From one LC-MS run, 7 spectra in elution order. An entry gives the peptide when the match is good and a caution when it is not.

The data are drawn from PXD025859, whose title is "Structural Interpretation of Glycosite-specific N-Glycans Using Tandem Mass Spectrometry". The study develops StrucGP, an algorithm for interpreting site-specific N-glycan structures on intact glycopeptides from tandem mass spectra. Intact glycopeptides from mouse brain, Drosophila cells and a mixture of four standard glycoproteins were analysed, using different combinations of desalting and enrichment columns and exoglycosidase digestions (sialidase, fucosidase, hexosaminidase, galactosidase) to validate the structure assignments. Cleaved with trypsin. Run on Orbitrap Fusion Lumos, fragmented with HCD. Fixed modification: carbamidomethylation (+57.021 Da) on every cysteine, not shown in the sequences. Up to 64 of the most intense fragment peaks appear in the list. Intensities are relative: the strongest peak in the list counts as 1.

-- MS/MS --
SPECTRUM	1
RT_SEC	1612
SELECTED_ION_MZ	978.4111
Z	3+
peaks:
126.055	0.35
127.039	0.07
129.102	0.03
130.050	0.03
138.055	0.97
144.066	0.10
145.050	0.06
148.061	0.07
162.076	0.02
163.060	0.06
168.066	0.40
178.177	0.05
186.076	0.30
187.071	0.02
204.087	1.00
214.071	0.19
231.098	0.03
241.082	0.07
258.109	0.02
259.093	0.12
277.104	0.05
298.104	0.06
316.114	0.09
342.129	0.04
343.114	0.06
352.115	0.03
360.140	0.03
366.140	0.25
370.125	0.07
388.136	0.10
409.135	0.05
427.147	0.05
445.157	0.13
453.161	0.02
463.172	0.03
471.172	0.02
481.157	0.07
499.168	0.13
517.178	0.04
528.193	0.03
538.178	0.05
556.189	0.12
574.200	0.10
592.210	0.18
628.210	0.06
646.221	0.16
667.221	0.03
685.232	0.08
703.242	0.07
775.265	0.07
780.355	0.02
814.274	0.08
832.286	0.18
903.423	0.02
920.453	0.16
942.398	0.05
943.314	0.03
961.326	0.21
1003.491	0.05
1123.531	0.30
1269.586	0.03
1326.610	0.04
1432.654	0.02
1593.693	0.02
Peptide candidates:
1. EEEEEEEENRM(ox)SEEAEKQYQQNK via the M+2 peak | doubtful, 30%
2. EEEEEEEENRM(ox)SEEAEKQYQQN(deam)K via the M+1 peak | doubtful, 15%
3. EEEEEEEEN(deam)RM(ox)SEEAEKQYQQNK via the M+1 peak | doubtful, 5%
A deamidated peptide is hard to tell from a heavier isotope of the unmodified one.
Peak labels (best match):
- 129.102: y1-18
- 231.098: a2
- 241.082: b2-18
- 259.093: b2
- 360.140: a3
- 370.125: b3-18
- 388.136: b3
- 499.168: b4-18
- 517.178: b4
- 628.210: b5-18
- 646.221: b5
- 775.265: b6

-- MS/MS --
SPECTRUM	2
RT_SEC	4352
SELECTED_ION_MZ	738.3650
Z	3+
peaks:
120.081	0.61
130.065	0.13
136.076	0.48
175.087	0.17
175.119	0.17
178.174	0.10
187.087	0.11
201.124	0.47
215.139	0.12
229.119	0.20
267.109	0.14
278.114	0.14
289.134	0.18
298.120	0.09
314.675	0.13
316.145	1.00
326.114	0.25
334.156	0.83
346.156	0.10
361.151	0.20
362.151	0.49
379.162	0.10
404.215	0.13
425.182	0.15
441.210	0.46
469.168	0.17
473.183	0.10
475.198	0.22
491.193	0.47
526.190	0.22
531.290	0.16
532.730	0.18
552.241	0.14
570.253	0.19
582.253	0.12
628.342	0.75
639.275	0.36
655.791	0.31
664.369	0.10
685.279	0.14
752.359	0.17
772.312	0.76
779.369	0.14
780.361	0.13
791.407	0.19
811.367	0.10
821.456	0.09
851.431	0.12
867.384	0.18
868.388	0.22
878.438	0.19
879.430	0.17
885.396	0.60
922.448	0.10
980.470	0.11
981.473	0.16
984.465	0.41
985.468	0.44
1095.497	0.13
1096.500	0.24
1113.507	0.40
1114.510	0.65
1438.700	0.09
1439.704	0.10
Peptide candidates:
1. LGEHNIDVLEGNEQ(deam)FIN(deam)AAK | doubtful, 35%
2. LGEHN(deam)IDVLEGNEQFIN(deam)AAK | doubtful, 10%
The site of the modification is ambiguous.
Peak labels (best match):
- 120.081: immonium F
- 201.124: y2-17
- 404.215: y4
- 664.369: y6
- 779.369: b7
- 878.438: b8
- 922.448: y8

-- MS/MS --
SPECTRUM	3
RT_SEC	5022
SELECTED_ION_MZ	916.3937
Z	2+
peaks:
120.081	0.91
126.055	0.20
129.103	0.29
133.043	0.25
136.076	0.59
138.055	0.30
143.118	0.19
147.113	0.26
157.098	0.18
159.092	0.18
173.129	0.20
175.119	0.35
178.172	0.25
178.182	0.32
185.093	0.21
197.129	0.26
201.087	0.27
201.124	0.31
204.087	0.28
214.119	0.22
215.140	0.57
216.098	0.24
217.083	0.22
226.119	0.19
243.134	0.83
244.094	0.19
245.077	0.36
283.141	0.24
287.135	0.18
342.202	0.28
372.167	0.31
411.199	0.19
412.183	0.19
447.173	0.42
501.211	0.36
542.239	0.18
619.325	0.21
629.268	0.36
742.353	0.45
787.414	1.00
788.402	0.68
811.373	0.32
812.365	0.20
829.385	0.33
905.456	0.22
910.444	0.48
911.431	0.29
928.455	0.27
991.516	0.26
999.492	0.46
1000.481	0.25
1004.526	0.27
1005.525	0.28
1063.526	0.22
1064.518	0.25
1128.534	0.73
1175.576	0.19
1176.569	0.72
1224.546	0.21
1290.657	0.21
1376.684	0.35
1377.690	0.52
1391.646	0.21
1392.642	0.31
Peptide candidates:
1. EIT(ph)NACFEPANQMVK | tentative, 60%
Peak labels:
- 120.081: immonium F
- 129.103: y1-18
- 133.043: immonium C(cam)
- 147.113: y1
- 215.140: a2
- 243.134: b2
- 619.325: y5
- 787.414: y7
- 1063.526: y9

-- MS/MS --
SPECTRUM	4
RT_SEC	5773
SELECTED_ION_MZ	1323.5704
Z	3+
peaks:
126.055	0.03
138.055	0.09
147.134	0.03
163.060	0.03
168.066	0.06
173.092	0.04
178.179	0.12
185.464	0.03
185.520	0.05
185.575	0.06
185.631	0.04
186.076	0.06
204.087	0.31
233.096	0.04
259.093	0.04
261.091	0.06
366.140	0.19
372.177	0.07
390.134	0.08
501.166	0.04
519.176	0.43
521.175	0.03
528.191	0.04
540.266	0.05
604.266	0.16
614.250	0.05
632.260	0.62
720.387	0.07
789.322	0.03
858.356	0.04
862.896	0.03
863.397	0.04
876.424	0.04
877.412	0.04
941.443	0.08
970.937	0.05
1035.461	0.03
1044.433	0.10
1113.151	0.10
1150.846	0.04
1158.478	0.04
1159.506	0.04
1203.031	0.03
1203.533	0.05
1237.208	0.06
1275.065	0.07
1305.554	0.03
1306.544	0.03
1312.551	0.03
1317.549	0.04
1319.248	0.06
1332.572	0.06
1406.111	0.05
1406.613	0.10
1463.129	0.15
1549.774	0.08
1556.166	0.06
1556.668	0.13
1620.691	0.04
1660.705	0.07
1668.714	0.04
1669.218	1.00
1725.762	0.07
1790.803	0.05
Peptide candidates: no reliable match

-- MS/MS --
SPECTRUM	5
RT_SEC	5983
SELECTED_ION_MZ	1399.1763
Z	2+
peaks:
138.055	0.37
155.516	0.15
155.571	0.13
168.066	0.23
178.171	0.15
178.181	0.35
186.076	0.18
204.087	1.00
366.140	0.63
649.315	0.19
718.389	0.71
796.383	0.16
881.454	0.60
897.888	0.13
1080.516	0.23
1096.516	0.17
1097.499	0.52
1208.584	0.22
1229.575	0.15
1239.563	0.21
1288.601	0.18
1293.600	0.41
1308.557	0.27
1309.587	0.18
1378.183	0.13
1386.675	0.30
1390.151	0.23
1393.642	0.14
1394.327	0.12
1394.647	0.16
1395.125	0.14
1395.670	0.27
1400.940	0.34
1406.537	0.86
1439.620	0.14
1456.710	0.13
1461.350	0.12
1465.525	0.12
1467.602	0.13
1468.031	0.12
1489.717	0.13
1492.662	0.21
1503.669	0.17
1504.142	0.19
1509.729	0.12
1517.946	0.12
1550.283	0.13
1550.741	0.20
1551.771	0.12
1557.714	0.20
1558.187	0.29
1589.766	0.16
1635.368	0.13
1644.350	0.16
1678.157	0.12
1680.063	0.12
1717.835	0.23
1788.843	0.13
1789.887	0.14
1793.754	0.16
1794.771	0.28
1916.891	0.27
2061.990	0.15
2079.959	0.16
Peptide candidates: unknown

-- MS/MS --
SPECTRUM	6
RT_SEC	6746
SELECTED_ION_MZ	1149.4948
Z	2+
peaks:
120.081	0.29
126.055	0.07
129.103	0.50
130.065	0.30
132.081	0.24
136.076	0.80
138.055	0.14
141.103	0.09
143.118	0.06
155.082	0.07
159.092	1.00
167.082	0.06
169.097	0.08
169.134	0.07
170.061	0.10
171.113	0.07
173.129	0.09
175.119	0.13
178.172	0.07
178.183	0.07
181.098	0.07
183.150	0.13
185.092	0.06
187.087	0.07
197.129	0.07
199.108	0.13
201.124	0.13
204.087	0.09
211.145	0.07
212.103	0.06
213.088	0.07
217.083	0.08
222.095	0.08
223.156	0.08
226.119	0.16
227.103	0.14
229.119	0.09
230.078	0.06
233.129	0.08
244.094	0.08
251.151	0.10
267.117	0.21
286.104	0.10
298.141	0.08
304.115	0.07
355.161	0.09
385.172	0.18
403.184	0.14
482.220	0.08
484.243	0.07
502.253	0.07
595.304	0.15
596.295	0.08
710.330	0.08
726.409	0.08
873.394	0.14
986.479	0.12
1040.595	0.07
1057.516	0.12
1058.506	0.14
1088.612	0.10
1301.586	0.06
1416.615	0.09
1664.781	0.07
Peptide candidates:
1. TDETYCIDNEALYDICFR | fairly confident, 90%
Mods: only the fixed ones | Matched intensity: 23%
Peak labels:
- 120.081: immonium F
- 136.076: immonium Y
- 175.119: y1
- 217.083: b2
- 482.220: y3
- 595.304: y4
- 710.330: y5
- 873.394: y6
- 986.479: y7
- 1057.516: y8

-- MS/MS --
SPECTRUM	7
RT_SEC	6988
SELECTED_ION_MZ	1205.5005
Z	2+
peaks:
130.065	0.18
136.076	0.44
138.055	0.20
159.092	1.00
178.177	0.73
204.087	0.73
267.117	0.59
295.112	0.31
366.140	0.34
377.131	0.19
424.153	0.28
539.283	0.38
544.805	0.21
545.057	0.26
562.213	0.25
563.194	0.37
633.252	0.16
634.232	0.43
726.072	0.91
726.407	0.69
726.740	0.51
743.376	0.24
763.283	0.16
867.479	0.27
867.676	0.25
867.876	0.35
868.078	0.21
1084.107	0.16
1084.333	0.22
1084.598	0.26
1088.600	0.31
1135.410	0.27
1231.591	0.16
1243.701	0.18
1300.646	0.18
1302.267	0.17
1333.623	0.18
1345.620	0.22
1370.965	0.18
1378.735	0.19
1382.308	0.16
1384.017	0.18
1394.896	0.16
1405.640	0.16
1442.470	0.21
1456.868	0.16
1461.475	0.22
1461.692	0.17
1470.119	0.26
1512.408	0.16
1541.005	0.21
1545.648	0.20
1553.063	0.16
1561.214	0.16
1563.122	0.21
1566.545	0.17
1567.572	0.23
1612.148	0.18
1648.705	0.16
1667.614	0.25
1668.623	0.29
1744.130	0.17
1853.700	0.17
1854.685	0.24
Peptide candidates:
1. DNLTLWTSDTQGDEAEAGEGGEN(deam) | leaning, 80%
Peak labels:
- 159.092: immonium W
- 377.131: y4
- 539.283: b5-18
- 563.194: y6
- 634.232: y7
- 743.376: b6
- 763.283: y8
- 1135.410: y12
- 1566.545: y16
- 1667.614: y17
- 1668.623: y17 iso1
- 1853.700: y18